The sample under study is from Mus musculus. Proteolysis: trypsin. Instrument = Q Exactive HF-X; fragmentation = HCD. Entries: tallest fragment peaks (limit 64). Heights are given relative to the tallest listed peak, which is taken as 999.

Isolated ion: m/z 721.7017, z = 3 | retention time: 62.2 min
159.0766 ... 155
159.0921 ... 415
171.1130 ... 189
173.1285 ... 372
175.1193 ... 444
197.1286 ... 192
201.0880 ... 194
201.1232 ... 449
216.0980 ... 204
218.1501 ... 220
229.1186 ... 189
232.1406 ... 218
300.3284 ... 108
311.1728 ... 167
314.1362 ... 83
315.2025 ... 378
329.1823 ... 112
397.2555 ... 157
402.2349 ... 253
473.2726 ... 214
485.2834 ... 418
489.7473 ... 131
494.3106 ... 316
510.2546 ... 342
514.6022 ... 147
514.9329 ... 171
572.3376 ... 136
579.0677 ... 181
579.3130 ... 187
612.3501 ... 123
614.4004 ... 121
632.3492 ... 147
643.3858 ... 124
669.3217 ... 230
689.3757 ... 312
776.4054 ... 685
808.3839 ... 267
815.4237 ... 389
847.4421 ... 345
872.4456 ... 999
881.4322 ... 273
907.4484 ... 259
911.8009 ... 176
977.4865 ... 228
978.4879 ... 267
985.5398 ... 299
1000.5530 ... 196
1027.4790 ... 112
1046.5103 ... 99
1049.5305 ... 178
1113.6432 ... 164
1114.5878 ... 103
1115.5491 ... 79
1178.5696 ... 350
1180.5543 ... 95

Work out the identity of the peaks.
  218.1501 y2
  315.2025 y3
  402.2349 y4
  473.2726 y5
  572.3376 y6
  643.3858 y7
  815.4237 y9
  872.4456 y10
  985.5398 y11
  1114.5878 y12
  314.1362 b3
  510.2546 b5
  808.3839 b9
  907.4484 b10
  978.4879 b11
  1049.5305 b12
  1178.5696 b13
  201.1232 y2-17
  329.1823 int AVAS

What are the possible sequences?
SPEPVPGSGVAAEIGGDAVASPAK
Est. probability: 99%